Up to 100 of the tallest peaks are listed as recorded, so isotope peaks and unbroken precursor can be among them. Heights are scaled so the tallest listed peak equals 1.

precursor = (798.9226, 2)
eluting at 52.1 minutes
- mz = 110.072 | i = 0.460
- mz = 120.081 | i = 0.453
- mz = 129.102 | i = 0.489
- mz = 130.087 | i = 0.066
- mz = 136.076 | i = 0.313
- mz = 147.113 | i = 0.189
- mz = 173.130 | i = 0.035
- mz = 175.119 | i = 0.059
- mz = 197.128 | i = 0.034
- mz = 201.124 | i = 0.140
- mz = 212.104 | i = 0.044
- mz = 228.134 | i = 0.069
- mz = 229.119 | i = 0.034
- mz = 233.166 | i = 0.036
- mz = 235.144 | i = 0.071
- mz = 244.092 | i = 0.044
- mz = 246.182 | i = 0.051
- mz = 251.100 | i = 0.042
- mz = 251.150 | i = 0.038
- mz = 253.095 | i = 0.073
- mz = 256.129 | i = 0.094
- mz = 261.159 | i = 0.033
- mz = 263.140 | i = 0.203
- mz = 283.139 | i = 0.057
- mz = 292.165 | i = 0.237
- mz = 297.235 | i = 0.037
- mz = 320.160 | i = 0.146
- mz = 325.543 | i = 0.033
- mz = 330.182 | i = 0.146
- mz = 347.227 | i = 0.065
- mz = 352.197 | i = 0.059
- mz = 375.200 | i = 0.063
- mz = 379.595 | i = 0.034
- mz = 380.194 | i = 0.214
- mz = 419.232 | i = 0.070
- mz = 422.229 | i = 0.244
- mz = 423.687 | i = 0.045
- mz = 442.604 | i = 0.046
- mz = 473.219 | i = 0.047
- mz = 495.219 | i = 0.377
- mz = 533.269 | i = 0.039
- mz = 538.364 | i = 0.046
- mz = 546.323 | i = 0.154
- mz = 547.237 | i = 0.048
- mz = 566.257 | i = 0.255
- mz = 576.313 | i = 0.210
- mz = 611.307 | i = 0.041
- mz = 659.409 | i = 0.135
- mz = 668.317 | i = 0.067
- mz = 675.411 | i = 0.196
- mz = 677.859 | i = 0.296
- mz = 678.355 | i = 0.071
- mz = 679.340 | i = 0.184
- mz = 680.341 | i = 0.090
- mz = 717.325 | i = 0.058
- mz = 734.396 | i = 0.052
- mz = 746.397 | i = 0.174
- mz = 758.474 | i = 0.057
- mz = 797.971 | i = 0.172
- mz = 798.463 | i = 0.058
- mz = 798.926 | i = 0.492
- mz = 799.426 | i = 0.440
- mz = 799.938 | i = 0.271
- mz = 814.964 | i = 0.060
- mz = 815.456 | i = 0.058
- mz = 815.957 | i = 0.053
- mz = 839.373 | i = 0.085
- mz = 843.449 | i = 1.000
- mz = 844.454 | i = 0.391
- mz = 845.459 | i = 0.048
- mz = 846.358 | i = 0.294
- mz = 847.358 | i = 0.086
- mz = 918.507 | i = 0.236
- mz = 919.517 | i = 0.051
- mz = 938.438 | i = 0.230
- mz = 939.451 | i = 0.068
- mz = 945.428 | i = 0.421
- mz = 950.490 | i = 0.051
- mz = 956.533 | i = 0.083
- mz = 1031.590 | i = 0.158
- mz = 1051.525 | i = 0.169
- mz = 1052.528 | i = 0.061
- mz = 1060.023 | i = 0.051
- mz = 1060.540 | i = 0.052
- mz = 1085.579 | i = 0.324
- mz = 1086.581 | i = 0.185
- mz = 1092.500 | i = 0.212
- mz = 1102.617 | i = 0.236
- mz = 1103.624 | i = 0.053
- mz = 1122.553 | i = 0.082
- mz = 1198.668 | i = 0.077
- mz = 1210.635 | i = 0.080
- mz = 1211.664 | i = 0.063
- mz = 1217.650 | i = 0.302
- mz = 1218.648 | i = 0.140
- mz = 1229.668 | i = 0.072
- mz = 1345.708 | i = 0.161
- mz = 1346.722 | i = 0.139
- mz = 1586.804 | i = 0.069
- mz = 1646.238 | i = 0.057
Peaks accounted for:
110.072	imm. H
129.102	y1-H2O
130.087	y1-NH3
147.113	y1
246.182	y2
347.227	y3
352.197	a3
380.194	b3
495.219	b4
546.323	y5
566.257	b5
659.409	y6
677.859	y12++
678.355	y12++ iso1
679.340	b6
680.341	b6 iso1
734.396	y13++
758.474	y7
798.926	precursor++
799.426	precursor++ iso1
839.373	b7
918.507	y8
919.517	y8 iso1
938.438	b8
1031.590	y9
1051.525	b9
1052.528	b9 iso1
1102.617	y10
1103.624	y10 iso1
1122.553	b10
1217.650	y11
1218.648	y11 iso1
Best match: (ac)-SLHDALC(cam)VLAQTVK, 0.99
Calculated monoisotopic mass: 1595.8341 Da; Mass error: -2.2 ppm; Share of listed intensity explained: 41%

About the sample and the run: The sample was prepared from Homo sapiens. Sample details: run type: fraction series; strain: MHCC97H; material: cells; health: hepatocellular carcinoma; method: Q Exactive, data-dependent LC-MS/MS; fraction: fraction 18. Fragmentation = HCD.